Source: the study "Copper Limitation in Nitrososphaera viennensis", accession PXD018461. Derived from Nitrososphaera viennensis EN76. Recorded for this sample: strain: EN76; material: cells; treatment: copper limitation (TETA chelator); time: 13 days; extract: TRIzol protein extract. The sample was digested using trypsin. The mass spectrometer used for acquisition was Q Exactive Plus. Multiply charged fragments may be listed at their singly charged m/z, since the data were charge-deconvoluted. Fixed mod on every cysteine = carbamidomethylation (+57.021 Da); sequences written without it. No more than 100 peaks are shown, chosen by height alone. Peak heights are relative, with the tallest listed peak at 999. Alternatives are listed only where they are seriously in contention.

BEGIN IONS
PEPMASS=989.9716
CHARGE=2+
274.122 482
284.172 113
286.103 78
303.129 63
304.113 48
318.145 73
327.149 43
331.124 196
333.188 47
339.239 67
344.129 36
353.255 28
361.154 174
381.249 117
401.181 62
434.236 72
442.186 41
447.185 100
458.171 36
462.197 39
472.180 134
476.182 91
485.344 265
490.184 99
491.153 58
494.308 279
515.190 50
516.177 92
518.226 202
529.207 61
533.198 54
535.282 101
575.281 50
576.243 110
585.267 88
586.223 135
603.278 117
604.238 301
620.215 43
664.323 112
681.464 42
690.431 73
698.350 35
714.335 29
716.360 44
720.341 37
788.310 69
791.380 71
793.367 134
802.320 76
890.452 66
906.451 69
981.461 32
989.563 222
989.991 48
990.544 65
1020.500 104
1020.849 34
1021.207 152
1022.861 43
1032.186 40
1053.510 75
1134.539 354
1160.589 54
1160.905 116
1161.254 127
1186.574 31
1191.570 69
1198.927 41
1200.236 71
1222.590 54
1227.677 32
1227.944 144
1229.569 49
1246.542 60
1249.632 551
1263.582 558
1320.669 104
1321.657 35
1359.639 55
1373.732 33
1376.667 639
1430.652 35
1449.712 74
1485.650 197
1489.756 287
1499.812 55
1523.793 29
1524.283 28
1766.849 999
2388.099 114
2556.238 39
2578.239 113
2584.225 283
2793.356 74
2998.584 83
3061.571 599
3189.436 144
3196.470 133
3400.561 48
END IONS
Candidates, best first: {"DSTWLLENNLEETTASR": 0.99}
Chemical formula: C83H131N23O33 | Theoretical neutral mass: 1977.9280 Da | Precursor mass error: +0.3 ppm | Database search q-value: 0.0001 | Residues the ladder does not order: D1-T3, A15-R17
Fragment assignments:
286.103 → b_3-H2O+
304.113 → b_3+
333.188 → y_3+
434.236 → y_4+
472.180 → b_4-H2O+
535.282 → y_5+
575.281 → a_5+
585.267 → b_5-H2O+
603.278 → b_5+
664.323 → y_6+
698.350 → b_6-H2O+
716.360 → b_6+
793.367 → y_7+
906.451 → y_8+
981.461 → prec-NH3++
1020.500 → y_9+
1134.539 → y_10+
1186.574 → b_10+
1246.542 → y_11-NH3+
1263.582 → y_11+
1359.639 → y_12-NH3+
1376.667 → y_12+
1489.756 → y_13+